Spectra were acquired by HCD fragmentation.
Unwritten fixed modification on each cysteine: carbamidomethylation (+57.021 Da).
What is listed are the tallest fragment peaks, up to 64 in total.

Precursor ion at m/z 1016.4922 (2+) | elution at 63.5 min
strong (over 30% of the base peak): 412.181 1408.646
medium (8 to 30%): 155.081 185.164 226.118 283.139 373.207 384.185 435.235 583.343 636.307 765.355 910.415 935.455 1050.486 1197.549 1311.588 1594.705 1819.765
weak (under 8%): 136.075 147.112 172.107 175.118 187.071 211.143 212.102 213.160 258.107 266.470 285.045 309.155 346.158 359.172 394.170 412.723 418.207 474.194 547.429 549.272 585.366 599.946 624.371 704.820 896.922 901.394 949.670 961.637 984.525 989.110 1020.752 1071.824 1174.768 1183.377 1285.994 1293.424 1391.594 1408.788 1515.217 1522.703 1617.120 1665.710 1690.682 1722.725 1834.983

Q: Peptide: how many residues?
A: Residues: 19.

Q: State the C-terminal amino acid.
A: Arginine (R)

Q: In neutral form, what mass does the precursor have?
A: It is 2030.970 Da, since (m/z − 1.00728) × 2 gives that value.

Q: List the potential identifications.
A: LVPGAGEPNFDGLESNPYR - 99%

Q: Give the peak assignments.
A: [(1408.65, "y12"), (412.18, "internal-PGAGE"), (935.46, "y8"), (910.42, "y17(2+)"), (226.12, "internal-PGA"), (1050.49, "y9"), (155.08, "internal-PG"), (1197.55, "y10"), (636.31, "y5"), (283.14, "internal-PGAG"), (435.24, "y3"), (1311.59, "y11"), (1594.71, "y14"), (185.16, "a2"), (765.36, "y6"), (175.12, "y1"), (474.19, "internal-PNFD"), (704.82, "y12(2+)"), (549.27, "y4"), (901.39, "y17-18(2+)"), (212.10, "internal-PN"), (213.16, "b2"), (136.08, "immonium Y"), (418.21, "y3-17"), (359.17, "internal-PNF"), (187.07, "internal-GE"), (258.11, "internal-AGE")]

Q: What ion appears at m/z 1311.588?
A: The ion y11 accounts for m/z 1311.588: the last 11 residues (NFDGLESNPYR), charge 1+.

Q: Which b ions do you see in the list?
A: b2.

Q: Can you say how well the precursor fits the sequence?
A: Expected m/z 1016.4922; deviation 0.0 ppm.

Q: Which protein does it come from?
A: WD repeat-containing protein 46 (WDR46, O15213), residues 474 to 492.